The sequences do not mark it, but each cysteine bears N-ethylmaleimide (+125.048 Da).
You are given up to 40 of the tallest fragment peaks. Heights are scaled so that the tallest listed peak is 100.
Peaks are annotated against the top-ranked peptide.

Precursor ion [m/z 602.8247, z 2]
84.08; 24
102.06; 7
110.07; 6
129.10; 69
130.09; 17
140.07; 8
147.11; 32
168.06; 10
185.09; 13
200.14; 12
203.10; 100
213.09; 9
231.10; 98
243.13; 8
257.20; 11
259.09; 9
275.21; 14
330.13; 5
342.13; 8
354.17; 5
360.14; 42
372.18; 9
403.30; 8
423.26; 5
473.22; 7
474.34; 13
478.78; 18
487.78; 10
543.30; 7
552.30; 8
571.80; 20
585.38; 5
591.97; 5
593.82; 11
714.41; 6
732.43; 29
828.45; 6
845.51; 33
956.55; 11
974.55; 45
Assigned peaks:
147.11 → y1 +K
275.21 → y2 +K
403.30 → y3 +K
474.34 → y4 +A
732.43 → y6 +EE
845.51 → y7 +L
423.26 → y7 2+
974.55 → y8 +E
487.78 → y8 2+
552.30 → y9 2+ +E
231.10 → b2 +TE
360.14 → b3 +E
473.22 → b4 +L
129.10 → y1-H2O
130.09 → y1-NH3
257.20 → y2-H2O
585.38 → y5-H2O
714.41 → y6-H2O
956.55 → y8-H2O
478.78 → y8-H2O 2+
543.30 → y9-H2O 2+
213.09 → b2-H2O
342.13 → b3-H2O
203.10 → a2
593.82 → parent-H2O 2+
200.14 → int. AK
243.13 → int. EL
259.09 → int. EE
330.13 → int. EEA
354.17 → int. EEL-H2O
372.18 → int. EEL
84.08 → immonium K-NH3
102.06 → immonium E
Proposed sequence: TEELEEAKKK
Match confidence: almost certain
Alternatives: none
Mods: none | Calculated monoisotopic mass: 1203.6347 Da | Precursor error: +0.1 ppm | Precursor neutral mass: 1203.635 Da | Residues whose order the peaks leave open: none

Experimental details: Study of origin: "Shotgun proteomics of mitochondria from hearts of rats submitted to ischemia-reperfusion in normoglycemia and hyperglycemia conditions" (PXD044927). The sample originates from Rattus norvegicus. Study of how hyperglycemia affects heart sensitivity to ischemia-reperfusion. Isolated rat hearts were perfused ex vivo with normoglycemic or hyperglycemic Krebs-Henseleit buffer and submitted to ischemia-reperfusion, and cardiac mitochondria were analysed by label-free shotgun proteomics. Sample conditions: material: cardiac mitochondria; treatment: ex vivo ischemia-reperfusion; medium: hyperglycemic Krebs-Henseleit buffer. Cleavage enzyme: trypsin. Mass spectrometer used: Q Exactive HF.